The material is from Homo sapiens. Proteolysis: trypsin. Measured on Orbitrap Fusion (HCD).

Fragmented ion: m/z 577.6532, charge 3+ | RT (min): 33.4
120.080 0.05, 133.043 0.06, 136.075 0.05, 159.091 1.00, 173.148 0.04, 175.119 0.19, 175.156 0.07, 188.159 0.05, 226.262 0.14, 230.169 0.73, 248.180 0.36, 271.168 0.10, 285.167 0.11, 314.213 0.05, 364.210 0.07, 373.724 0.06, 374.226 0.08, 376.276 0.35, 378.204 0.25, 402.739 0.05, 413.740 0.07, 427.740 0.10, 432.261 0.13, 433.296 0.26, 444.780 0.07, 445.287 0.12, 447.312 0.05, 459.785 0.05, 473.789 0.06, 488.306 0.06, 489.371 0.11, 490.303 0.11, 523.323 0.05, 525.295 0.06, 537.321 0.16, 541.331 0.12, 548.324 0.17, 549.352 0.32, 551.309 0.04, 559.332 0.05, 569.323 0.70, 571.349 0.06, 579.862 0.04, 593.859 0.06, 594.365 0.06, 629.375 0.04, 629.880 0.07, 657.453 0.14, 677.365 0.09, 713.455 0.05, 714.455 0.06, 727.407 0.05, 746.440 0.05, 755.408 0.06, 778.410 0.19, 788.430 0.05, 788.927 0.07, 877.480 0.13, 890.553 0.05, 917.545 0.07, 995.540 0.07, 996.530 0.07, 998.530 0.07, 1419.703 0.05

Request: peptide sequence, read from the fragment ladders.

The precursor is at m/z 577.6532, its charge is 3+, and its neutral mass is 1729.938 Da.

Reading from the C-terminal end, the y series starts at water plus a proton (19.018):
y1 376.276: +357.258 = K(+229.16)
y2 433.296: +57.020 = G
y3 548.324: +115.028 = D
y4 677.365: +129.041 = E
y5 778.410: +101.045 = T
y6 877.480: +99.070 = V
MH+ exceeds the last y ion by 853.47, corresponding to a gap of unknown composition

The b ladder begins at 1.007 (a proton) and is read from the N-terminus:
b2 432.261: +431.254 = a gap (could be A + M, or T + T, after taking off the terminal +229.16, in either order)
b3 569.323: +137.062 = H
b4 755.408: +186.085 = W

From b 755.408, y 877.480 and the neutral mass: 99.06 = V

These singly charged ions give only part of the sequence: (431.254 Da)HWVVTEDGK[+229.1629].

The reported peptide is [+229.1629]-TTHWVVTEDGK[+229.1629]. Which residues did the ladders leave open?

[+229.1629]-TT accounts for the 431.254 gap (calc. 431.258).
Its calculated mass is 1729.940 Da, and the precursor gives 1729.938.

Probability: 99%
Marked peaks: W immonium (159.09), whole tag (230.17), b3^2 (285.17), y1 (376.28), b4^2 (378.20), b5^2 (427.74), b2 (432.26), y2 (433.30), a3 (541.33), y3 (548.32), b3-H2O (551.31), b3 (569.32), y4 (677.37), a4 (727.41), b4 (755.41), y5 (778.41), y6 (877.48)